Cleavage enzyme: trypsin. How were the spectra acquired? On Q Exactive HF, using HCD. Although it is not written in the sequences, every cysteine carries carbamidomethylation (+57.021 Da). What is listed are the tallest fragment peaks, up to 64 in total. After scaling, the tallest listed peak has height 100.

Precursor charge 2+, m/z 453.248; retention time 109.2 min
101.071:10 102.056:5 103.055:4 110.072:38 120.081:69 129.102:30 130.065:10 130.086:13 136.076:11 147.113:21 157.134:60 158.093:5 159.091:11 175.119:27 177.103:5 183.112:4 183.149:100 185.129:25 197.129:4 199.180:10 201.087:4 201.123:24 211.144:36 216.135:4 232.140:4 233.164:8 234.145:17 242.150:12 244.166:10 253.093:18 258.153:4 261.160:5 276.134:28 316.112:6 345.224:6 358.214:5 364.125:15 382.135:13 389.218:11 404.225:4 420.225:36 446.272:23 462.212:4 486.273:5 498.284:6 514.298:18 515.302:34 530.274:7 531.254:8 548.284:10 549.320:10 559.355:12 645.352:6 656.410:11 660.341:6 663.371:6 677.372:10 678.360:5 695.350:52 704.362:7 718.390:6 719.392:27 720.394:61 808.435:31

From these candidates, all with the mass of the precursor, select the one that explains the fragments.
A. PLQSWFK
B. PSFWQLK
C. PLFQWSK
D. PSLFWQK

C

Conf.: 99%
Peak assignments: y1 = 147.113; y2 = 234.145; y3 = 420.225; y4 = 548.284; y5 = 695.350; y6 = 808.435; b2 = 211.144; b3 = 358.214; b4 = 486.273; y1-H2O = 129.102; y1-NH3 = 130.086; y2-H2O = 216.135; y4-H2O = 530.274; y4-NH3 = 531.254; a2 = 183.149; internal LFQ = 389.218; internal FQW = 462.212; Q immonium = 101.071; F immonium = 120.081; W immonium = 159.091